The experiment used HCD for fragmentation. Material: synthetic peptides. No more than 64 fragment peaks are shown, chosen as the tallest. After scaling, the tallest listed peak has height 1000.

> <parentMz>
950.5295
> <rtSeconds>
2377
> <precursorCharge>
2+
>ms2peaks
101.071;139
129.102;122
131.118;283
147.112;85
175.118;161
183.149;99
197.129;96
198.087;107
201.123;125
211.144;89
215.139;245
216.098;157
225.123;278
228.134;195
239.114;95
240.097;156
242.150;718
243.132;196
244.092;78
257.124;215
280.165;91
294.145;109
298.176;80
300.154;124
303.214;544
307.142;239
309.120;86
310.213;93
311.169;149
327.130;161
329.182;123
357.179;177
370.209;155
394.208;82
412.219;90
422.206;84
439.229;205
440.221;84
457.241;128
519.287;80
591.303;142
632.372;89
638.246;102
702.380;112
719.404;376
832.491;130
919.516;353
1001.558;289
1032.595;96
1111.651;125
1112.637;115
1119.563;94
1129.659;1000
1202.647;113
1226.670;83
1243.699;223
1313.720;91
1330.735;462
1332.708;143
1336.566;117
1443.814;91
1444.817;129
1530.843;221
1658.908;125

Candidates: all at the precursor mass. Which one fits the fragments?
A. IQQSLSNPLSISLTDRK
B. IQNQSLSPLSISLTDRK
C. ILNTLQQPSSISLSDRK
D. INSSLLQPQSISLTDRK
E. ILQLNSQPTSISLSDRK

Option A.

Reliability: 99%
Peaks accounted for: 101.07 immonium Q; 129.10 y1-H2O; 147.11 y1; 183.15 internal PL-CO; 197.13 internal LT-H2O; 198.09 internal QS-H2O; 201.12 internal SL; 211.14 internal PL; 215.14 internal LT; 216.10 internal QS; 225.12 b2-NH3; 242.15 b2; 257.12 internal QQ; 280.17 internal PLS-H2O; 298.18 internal PLS; 303.21 y2; 311.17 internal QSL-H2O; 329.18 internal QSL; 370.21 b3; 412.22 internal LSNP; 439.23 b4-H2O; 457.24 b4; 519.29 y4; 632.37 y5; 702.38 y6-NH3; 719.40 y6; 832.49 y7; 919.52 y8; 1032.60 y9; 1111.65 y10-H2O; 1112.64 y10-NH3; 1129.66 y10; 1226.67 y11-NH3; 1243.70 y11; 1313.72 y12-NH3; 1330.74 y12; 1443.81 y13; 1444.82 y13 M+1; 1530.84 y14; 1658.91 y15